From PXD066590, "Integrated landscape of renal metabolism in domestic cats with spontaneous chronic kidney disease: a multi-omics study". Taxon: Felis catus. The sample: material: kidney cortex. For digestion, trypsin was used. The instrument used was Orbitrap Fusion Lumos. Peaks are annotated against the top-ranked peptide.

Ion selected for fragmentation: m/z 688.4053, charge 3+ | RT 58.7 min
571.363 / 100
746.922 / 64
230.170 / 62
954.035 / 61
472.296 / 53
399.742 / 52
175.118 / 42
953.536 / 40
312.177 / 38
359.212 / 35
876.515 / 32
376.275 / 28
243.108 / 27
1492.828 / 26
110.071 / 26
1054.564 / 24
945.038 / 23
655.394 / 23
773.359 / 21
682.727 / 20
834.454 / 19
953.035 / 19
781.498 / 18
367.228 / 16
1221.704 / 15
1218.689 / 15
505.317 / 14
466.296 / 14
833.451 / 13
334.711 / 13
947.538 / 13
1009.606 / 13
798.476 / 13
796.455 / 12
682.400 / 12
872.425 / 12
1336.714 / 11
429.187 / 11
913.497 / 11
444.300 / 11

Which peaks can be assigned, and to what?
175.118 = y(1)+, 312.177 = y(2)+, 798.476 = y(4)+, 399.742 = y(4)++, 913.497 = y(5)+, 1492.828 = y(11)+, 746.922 = y(11)++, 796.455 = y(12)++, 359.212 = b(1)+, 472.296 = b(2)+, 571.363 = b(3)+, 781.498 = b(5)+, 876.515 = b(12)++, 945.038 = b(13)++, 444.300 = a(2)+, 682.400 = p-H2O+++, 682.727 = p-NH3+++, 110.071 = imm. H, 230.170 = cleaved tag

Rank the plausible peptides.
1. (tmt)-ELVPIAAQVDK(tmt)EHR (confident, 99%)

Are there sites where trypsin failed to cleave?
1: after K11.

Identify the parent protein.
short-chain acyl-CoA dehydrogenase (ACADS, A0ABI7YVR7), residues 52 to 65.

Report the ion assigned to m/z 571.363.
The peak at m/z 571.363 is the ion b(3)+, which here means the first 3 residues (ELV), charge 1+.